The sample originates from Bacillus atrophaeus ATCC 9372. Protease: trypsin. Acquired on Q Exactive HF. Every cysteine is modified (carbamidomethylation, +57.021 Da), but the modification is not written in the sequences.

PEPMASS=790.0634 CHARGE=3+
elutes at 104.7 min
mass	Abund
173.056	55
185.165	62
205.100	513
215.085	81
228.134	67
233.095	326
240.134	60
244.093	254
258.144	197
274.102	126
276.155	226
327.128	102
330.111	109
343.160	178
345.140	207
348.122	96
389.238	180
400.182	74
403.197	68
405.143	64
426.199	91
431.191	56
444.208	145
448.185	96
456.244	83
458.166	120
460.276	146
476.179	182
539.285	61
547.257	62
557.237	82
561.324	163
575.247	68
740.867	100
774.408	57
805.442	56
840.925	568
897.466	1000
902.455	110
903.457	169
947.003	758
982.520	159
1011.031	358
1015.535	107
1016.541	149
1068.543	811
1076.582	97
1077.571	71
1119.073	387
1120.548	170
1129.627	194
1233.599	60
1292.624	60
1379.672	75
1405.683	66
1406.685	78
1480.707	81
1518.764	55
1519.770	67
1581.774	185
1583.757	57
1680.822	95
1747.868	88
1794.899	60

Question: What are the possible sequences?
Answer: MTDGAVLVTTSTDRDMITALEK 0.99

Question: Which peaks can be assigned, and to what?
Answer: 173.056 = DG internal | 205.100 = a_2 | 215.085 = b_2-H2O | 228.134 = GAV internal | 233.095 = b_2 | 244.093 = DGA internal | 258.144 = y_2-H2O | 274.102 = TDG internal | 276.155 = y_2 | 330.111 = b_3-H2O | 343.160 = DGAV internal | 345.140 = TDGA internal | 348.122 = b_3 | 389.238 = y_3 | 405.143 = b_4 | 448.185 = a_5 | 458.166 = b_5-H2O | 460.276 = y_4 | 476.179 = b_5 | 547.257 = a_6 | 557.237 = b_6-H2O | 561.324 = y_5 | 575.247 = b_6 | 740.867 = y_13²⁺ | 805.442 = y_7 | 840.925 = y_15²⁺ | 897.466 = y_16²⁺ | 902.455 = y_8-H2O | 947.003 = y_17²⁺ | 982.520 = y_18²⁺ | 1011.031 = y_19²⁺ | 1068.543 = y_20²⁺ | 1076.582 = y_9 | 1119.073 = y_21²⁺ | 1379.672 = y_12 | 1581.774 = y_14

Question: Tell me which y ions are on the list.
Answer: y2, y3, y4, y5, y7, y9, y12, y13, y14, y15, y16, y17, y18, y19, y20 and y21.